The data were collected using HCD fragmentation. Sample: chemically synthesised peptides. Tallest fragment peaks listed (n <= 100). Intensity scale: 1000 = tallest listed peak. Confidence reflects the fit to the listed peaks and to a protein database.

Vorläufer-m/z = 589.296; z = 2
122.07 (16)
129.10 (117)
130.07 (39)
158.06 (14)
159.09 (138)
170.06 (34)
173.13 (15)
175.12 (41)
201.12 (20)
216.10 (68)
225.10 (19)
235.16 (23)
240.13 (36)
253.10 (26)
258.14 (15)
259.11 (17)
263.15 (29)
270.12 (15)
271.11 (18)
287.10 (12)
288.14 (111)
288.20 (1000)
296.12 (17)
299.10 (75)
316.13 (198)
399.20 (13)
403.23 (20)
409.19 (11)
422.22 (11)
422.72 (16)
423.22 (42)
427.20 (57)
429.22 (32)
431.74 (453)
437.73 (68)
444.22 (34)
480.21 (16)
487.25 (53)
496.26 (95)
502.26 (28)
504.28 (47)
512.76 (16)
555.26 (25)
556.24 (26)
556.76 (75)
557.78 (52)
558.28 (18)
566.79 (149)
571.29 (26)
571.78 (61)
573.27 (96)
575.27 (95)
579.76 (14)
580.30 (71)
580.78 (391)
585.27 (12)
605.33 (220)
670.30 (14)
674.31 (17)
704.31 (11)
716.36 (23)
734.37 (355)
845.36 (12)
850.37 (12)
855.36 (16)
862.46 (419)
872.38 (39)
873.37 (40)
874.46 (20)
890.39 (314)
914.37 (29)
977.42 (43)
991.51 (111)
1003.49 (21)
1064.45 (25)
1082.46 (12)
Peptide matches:
* WEKETTDLR | 99%
Mods: none
Calculated mass: 1176.5775 Da
Share of listed intensity explained: 75%
Cleavages seen: 8 of 8
Order not shown by the fragments: none
Labelled peaks: y2 (288.20), y7^2 (431.74), y7 (862.46), precursor-17^2 (580.78), y6 (734.37), b7 (890.39), y5 (605.33), b2 (316.13), imm(W) (159.09), y8 (991.51), a2 (288.14), b4 (573.27), y8^2 (496.26), precursor-18^2 (580.30), b3-17 (427.20), y4-17 (487.25), y4 (504.28), y7-17^2 (423.22), y1 (175.12), b7-17 (873.37), b7-18 (872.38), int. EK-18 (240.13), b3 (444.22), b4-17 (556.24), b4-18 (555.26), y6-18 (716.36), y3 (403.23), b5 (674.31), int. EK (258.14)